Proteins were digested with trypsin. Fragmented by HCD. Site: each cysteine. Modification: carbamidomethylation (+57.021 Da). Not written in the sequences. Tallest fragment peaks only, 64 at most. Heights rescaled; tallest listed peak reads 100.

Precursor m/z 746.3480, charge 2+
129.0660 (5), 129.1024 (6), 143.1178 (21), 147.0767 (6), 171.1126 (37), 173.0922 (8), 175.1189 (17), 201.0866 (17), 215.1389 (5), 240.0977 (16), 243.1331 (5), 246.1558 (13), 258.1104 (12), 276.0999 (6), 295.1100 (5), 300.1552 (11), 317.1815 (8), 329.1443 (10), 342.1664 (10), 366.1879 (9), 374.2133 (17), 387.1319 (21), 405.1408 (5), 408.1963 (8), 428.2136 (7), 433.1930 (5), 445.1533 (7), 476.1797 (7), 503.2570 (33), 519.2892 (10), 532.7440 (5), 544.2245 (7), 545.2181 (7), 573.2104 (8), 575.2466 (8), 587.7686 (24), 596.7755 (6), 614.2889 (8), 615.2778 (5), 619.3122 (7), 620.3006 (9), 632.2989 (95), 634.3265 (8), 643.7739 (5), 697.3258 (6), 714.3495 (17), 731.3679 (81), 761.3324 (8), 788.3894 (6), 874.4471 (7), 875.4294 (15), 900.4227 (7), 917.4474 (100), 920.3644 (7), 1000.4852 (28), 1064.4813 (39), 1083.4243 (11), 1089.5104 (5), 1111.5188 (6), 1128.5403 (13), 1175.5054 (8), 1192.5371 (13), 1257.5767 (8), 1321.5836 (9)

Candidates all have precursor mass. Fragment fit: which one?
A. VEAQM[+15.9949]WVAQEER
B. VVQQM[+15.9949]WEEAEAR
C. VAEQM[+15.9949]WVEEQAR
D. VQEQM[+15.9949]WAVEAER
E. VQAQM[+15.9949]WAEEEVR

C (VAEQM[+15.9949]WVEEQAR). For the b and y ions, the match counts are 13 for A, 3 for B, 18 for C, 1 for D and 1 for E.

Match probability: 99%
Peak assignments: a2 (143.1178), b2 (171.1126), internal AE-CO (173.0922), y1 (175.1189), internal AE (201.0866), internal EQ-H2O (240.0977), y2 (246.1558), internal EQ (258.1104), internal QM[+15.9949] (276.0999), b3 (300.1552), internal AEQ (329.1443), y6(2+) (366.1879), y3 (374.2133), internal EQM[+15.9949]-H2O (387.1319), internal EQM[+15.9949] (405.1408), b4 (428.2136), internal M[+15.9949]WV (433.1930), internal AEQM[+15.9949] (476.1797), y4 (503.2570), y8(2+) (532.7440), b5 (575.2466), y9-H2O(2+) (587.7686), y9(2+) (596.7755), y5-H2O (614.2889), y5-NH3 (615.2778), y5 (632.2989), b6-CH4SO (697.3258), prec-CH4SO(2+) (714.3495), y6 (731.3679), b6 (761.3324), y7-NH3 (900.4227), y7 (917.4474), y8-CH4SO (1000.4852), y8 (1064.4813), y9-CH4SO (1128.5403), y9-NH3 (1175.5054), y9 (1192.5371), y10-CH4SO (1257.5767), y10 (1321.5836)